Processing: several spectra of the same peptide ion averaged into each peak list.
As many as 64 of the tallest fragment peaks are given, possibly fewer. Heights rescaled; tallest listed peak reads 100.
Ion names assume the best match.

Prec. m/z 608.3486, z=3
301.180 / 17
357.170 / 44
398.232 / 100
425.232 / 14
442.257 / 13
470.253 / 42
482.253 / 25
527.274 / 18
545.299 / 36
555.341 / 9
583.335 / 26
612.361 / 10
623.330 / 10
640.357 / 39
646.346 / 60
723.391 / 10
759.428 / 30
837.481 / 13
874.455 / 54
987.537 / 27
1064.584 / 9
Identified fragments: y3 301.18, b3 357.17, y4 398.23, int. PVLD 425.23, a4 442.26, b4 470.25, y5 545.30, a5 555.34, b5 583.34, a6 612.36, b6-17 623.33, b6 640.36, y6 646.35, y7 759.43, y8 874.46, y9 987.54, b10 1064.58
Best match: IDQIIGPVLDITFPPGK
Chance of being right: 99%
Next best: none
Modified residues: none | Matched intensity: 89% | Bond coverage: 11 of 16 | Protein match: ATP synthase subunit beta, chloroplastic (atpB, P00827)

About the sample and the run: The biological source of the sample is Zea mays. The spectra were recorded with CID fragmentation.